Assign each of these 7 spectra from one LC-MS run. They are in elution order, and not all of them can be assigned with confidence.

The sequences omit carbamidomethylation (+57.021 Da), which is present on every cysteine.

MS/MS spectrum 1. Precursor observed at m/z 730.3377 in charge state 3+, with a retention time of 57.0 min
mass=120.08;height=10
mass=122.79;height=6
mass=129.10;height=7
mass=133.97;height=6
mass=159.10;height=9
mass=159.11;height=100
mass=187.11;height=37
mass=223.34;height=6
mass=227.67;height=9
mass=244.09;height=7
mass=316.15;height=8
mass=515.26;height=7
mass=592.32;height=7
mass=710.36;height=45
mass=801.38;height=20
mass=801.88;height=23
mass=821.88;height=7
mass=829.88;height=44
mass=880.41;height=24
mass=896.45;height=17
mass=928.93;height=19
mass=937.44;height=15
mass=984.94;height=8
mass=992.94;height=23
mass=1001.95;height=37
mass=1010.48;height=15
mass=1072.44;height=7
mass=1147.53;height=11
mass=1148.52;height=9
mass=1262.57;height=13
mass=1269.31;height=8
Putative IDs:
1. SVENTGPLEDHNWPQYFR, probability 99%
Modified residues: none; Chemical formula: C98H137N27O31; Calculated monoisotopic mass: 2187.9974 Da; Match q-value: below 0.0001; Organism: Homo sapiens; Measured neutral mass: 2187.991 Da
Annotation: immonium F = 120.08, a2 = 159.11, b2 = 187.11, EN internal = 244.09, b3 = 316.15, y5 = 710.36, y12^2 = 801.38, y12^2 M+1 = 801.88, y13^2 = 829.88, y14^2 = 880.41, y6 = 896.45, y15-17^2 = 928.93, y15^2 = 937.44, y16-18^2 = 992.94, y16^2 = 1001.95, y7 = 1010.48, y8 = 1147.53, y9 = 1262.57

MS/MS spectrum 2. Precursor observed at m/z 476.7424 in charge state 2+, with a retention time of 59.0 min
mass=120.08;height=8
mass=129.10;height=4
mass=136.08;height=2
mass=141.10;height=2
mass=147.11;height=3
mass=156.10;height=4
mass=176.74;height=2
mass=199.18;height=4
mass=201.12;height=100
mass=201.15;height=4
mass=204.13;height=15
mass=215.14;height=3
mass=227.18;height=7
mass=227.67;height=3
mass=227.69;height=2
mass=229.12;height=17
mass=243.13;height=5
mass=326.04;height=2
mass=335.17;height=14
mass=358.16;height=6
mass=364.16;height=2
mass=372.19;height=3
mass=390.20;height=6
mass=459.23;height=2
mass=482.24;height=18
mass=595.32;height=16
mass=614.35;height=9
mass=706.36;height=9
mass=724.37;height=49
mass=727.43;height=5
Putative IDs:
1. DIELFMGK, probability 99%
Modified residues: none; Chemical formula: C43H69N9O13S; Calculated monoisotopic mass: 951.4736 Da; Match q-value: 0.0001; Organism: Homo sapiens; Measured neutral mass: 951.470 Da
Annotation: immonium F = 120.08, y1-18 = 129.10, y1 = 147.11, a2 = 201.12, y2 = 204.13, IE-28 internal = 215.14, b2 = 229.12, IE internal = 243.13, y3 = 335.17, b3 = 358.16, ELF-18 internal = 372.19, ELF internal = 390.20, y4 = 482.24, y5 = 595.32, y6-18 = 706.36, y6 = 724.37

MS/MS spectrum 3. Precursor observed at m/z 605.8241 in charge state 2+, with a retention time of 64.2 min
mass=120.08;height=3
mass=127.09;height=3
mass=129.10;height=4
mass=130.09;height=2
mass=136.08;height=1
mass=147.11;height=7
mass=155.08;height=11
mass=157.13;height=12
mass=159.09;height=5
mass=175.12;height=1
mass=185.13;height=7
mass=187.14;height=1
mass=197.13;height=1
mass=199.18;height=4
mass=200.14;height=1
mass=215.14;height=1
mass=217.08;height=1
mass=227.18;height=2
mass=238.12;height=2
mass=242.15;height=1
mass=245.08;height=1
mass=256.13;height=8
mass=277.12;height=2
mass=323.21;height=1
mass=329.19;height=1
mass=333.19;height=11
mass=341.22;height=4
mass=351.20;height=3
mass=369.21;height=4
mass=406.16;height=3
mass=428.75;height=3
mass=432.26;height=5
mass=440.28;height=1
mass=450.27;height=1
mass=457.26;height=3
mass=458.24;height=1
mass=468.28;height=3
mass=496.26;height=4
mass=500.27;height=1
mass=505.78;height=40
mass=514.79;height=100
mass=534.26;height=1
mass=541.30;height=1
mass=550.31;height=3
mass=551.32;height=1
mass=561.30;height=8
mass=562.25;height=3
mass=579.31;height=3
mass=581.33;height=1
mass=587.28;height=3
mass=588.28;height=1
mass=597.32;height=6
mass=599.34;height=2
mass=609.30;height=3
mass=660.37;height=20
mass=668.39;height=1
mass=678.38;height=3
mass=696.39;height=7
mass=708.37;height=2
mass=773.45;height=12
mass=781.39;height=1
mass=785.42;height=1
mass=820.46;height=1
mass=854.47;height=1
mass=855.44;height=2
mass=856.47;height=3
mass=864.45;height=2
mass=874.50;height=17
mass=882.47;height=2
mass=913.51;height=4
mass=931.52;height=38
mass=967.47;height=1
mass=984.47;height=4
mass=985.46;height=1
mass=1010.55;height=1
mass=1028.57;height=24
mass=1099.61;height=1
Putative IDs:
1. LLEFVGFSGNK, probability 90%
Modified residues: none; Chemical formula: C57H87N13O16; Calculated monoisotopic mass: 1209.6394 Da; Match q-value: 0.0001; Organism: Homo sapiens; Measured neutral mass: 1209.634 Da
Annotation: immonium F = 120.08, y1-18 = 129.10, y1-17 = 130.09, y1 = 147.11, a2 = 199.18, b2 = 227.18, y5-18 = 534.26, y6 = 609.30, y7 = 708.37, y8 = 855.44, y9 = 984.47

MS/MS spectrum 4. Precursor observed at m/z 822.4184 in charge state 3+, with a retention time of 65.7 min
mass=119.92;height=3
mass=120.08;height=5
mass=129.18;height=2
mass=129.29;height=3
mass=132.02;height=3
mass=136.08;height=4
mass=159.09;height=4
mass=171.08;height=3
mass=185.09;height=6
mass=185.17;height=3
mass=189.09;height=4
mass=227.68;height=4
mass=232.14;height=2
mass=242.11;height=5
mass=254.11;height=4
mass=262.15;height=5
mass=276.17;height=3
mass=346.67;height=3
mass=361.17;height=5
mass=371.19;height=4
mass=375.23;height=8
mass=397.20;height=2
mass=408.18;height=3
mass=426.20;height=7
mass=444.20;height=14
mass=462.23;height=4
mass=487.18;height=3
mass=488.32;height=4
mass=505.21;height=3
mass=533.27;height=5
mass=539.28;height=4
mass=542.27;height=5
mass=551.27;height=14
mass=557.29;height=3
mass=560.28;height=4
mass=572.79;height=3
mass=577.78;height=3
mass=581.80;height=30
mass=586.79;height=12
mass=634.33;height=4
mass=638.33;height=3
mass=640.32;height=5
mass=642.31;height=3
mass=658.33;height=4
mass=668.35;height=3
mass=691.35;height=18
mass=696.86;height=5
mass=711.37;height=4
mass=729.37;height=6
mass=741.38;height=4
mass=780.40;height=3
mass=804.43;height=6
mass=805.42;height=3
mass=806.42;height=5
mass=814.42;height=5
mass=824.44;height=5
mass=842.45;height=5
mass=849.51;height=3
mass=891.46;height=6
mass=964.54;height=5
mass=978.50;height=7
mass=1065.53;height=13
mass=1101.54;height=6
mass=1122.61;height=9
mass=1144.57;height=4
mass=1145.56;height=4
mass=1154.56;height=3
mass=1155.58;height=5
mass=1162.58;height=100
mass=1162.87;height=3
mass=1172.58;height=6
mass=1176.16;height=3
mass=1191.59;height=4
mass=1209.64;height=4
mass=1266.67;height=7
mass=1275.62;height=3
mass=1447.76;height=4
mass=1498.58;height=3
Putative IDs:
1. STATTPTATSVTAIPSSSLGTAWTR, probability 99%
Modified residues: none; Chemical formula: C105H173N29O39; Calculated monoisotopic mass: 2464.2445 Da; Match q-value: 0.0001; Organism: Homo sapiens; Measured neutral mass: 2464.233 Da
Annotation: immonium W = 159.09, b2-18 = 171.08, PS internal = 185.09, b2 = 189.09, b3-18 = 242.11, y2 = 276.17, b4 = 361.17, ATTP internal = 371.19, b5-18 = 444.20, y10^2 = 533.27, PTATSV internal = 557.29, y11-18^2 = 572.79, y11^2 = 581.80, y5 = 634.33, y12^2 = 638.33, b7-18 = 642.31, y6 = 691.35, y7 = 804.43, y8 = 891.46, y9 = 978.50, y10 = 1065.53, b12-18 = 1101.54, y11-18 = 1144.57, y11-17 = 1145.56, y11 = 1162.58, b13-18 = 1172.58, y14 = 1447.76

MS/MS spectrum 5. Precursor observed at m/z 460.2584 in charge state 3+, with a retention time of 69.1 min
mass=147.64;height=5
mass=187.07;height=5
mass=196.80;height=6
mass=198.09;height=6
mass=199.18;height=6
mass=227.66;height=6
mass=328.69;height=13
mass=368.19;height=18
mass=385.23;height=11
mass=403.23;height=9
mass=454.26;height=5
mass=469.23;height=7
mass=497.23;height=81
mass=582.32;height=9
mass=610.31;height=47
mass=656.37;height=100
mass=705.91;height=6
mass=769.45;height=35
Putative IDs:
1. SRLEGILRFCK, probability 60%
Measured neutral mass: 1377.753 Da
Annotation: EG internal = 187.07, b6^2 = 328.69, b7^2 = 385.23, precursor-18^3 = 454.26, y4 = 610.31, b6 = 656.37, b7 = 769.45

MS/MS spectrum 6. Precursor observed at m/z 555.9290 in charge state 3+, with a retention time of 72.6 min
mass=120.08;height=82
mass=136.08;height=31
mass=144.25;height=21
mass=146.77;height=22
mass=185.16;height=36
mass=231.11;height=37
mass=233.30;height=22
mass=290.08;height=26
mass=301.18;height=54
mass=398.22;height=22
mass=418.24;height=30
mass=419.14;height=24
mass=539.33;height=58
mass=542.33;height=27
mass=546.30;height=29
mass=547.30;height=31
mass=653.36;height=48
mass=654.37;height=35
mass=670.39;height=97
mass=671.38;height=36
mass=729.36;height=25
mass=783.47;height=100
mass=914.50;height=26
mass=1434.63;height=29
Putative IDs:
1. EFCEWMIQQIGPK, probability 90%
Modified residues: only the fixed ones; Chemical formula: C75H112N18O21S2; Calculated monoisotopic mass: 1664.7691 Da; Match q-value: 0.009; Organism: Homo sapiens; Measured neutral mass: 1664.765 Da
Annotation: immonium F = 120.08, CE internal = 290.08, y3 = 301.18, b3-18 = 419.14, y5 = 542.33, y6-17 = 653.36, y6 = 670.39, y7 = 783.47, y8 = 914.50

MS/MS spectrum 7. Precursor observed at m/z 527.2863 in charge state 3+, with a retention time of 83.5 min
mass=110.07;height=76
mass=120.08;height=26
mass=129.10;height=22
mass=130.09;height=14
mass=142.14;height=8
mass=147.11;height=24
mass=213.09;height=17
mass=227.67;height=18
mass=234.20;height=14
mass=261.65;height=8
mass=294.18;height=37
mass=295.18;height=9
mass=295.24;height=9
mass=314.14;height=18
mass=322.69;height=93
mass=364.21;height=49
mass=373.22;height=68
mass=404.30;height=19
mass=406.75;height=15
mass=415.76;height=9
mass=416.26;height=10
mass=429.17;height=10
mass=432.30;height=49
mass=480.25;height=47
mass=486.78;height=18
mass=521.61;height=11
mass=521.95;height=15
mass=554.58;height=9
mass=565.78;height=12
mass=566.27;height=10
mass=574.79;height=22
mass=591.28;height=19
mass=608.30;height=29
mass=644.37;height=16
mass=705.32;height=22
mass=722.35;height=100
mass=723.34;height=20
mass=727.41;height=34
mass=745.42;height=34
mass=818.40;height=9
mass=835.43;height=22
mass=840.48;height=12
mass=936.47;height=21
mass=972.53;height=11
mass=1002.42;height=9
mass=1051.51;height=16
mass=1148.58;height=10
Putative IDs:
1. SSTVGLVTLNDM[Oxidation]KAK, probability 90%
Modified residues: oxidation on M12; Chemical formula: C66H118N18O24S; Calculated monoisotopic mass: 1578.8287 Da; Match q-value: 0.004; Organism: Homo sapiens; Measured neutral mass: 1578.837 Da
Annotation: y1-18 = 129.10, y1-17 = 130.09, y1 = 147.11, precursor-17^3 = 521.61, precursor-17^3 M+1 = 521.95, y5-17 = 591.28, y5 = 608.30, b7 = 644.37, y6-17 = 705.32, y6 = 722.35, b8 = 745.42, y7-17 = 818.40, y7 = 835.43, b9-18 = 840.48, y8 = 936.47, b10 = 972.53

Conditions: Organism of origin: Homo sapiens. Proteomic analysis of colon biopsy tissue from ulcerative colitis patients, comparing responders and non-responders to infliximab, and severe versus mild disease without infliximab history. The aim is to identify candidate drug targets and predictors of non-response to infliximab. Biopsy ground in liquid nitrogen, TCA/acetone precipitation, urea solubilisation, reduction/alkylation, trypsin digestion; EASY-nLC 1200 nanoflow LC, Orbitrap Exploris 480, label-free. The sample: material: colon biopsy tissue; clinical group: severe ulcerative colitis; treatment: none (no infliximab history). The digestion used trypsin. Instrument used: Orbitrap Exploris 480. Fragmentation used: HCD.